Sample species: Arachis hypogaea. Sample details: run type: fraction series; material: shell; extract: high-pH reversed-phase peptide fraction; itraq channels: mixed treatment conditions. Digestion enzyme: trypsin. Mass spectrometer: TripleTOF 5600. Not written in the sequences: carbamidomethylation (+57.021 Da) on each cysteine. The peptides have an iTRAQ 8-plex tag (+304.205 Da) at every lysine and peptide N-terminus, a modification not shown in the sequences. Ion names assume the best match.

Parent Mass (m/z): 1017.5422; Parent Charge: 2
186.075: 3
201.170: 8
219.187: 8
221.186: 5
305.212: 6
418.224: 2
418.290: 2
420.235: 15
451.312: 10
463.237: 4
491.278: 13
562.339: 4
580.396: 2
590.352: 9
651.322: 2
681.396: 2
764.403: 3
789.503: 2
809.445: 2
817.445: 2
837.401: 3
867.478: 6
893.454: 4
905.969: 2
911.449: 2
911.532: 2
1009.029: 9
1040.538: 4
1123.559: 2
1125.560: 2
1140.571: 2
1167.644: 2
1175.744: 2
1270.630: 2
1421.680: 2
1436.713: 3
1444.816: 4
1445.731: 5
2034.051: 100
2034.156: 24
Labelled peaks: 2034.051 [prec]; 420.235 [b1]; 491.278 [b2]; 451.312 [y1]; 590.352 [b3]; 1009.029 [prec-NH3^2]; 305.212 [whole tag]; 867.478 [y5]; 562.339 [a3]; 893.454 [b6-H2O]; 764.403 [b5]; 1436.713 [b11-H2O]; 681.396 [y3]; 1123.559 [y7]; 1270.630 [y8]
First choice: DAVSSFQQGETEK
P(correct): 0.99
Chemical formula: C73[13C]14H140N22[15N]2O31; Calculated mass: 2033.0527 Da; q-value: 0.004; Precursor neutral mass: 2033.070 Da; Order taken from the database: G9-E10, T11-E12